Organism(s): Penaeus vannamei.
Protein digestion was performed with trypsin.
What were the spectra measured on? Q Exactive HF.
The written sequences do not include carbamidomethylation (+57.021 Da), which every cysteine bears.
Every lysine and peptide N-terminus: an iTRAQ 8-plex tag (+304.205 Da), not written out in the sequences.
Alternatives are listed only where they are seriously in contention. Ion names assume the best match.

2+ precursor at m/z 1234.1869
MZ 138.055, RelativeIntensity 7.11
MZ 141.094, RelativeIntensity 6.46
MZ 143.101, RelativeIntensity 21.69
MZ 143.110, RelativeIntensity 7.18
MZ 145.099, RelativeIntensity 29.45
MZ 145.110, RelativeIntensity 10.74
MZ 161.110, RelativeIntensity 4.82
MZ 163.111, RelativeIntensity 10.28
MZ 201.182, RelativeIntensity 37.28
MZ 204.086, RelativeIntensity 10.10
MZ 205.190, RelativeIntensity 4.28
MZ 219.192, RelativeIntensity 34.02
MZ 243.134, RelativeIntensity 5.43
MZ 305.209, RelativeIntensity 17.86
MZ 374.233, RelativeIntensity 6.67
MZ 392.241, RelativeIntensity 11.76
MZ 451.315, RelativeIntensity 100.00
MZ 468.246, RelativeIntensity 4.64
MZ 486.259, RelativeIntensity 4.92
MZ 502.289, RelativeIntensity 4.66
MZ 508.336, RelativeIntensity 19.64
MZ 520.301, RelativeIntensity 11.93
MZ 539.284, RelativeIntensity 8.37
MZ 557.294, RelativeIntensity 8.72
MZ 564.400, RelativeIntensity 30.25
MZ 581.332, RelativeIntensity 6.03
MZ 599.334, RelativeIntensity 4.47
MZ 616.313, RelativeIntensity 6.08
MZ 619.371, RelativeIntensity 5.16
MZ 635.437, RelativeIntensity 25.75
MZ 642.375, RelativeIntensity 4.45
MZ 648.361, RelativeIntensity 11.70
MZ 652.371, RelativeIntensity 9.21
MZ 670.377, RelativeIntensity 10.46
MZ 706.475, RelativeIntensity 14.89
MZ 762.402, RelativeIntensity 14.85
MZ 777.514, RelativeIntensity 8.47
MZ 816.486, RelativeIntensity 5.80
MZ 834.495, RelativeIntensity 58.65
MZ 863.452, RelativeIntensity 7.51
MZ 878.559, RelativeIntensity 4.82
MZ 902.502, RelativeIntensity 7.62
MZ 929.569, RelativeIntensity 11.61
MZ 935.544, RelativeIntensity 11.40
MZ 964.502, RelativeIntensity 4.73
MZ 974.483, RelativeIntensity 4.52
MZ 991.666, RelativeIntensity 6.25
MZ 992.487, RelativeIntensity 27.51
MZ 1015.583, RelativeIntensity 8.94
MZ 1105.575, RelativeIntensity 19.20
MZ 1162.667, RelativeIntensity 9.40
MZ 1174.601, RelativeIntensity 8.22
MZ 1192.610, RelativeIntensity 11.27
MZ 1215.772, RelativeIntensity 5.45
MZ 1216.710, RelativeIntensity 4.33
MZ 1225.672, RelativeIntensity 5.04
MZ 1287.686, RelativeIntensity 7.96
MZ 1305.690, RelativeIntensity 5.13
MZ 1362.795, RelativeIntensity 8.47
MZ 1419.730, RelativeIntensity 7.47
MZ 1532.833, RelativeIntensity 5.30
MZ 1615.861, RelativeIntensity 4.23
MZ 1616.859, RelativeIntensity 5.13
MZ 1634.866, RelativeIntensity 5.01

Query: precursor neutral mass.
2466.359 Da, from (m/z − 1.00728) × 2.

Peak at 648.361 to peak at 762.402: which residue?
For a gap of 114.041, the match is asparagine (N), with residue mass 114.043.

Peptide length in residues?
Number of residues: 17.

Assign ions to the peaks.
{"451.315": "y1+ +K", "508.336": "y2+ +G", "834.495": "y5+ +PTQ", "935.544": "y6+ +T", "1162.667": "y8+ +NL", "1362.795": "y10+ +SI", "392.241": "b1+ +S", "520.301": "b2+ +Q", "648.361": "b3+ +Q", "762.402": "b4+ +N", "863.452": "b5+ +T", "992.487": "b6+ +E", "1105.575": "b7+ +I", "1192.610": "b8+ +S", "1305.690": "b9+ +I", "1419.730": "b10+ +N", "1532.833": "b11+ +L", "619.371": "y3-NH3+", "816.486": "y5-H2O+", "502.289": "b2-H2O+", "974.483": "b6-H2O+", "1174.601": "b8-H2O+", "1287.686": "b9-H2O+", "1615.861": "b12-H2O+", "964.502": "a6+", "1225.672": "parent-NH3++", "243.134": "int. EI", "305.209": "cleaved tag", "1616.859": "b12-H2O+ isotope"}

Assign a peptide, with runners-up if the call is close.
SQQNTEISINLTPTQGK (99%)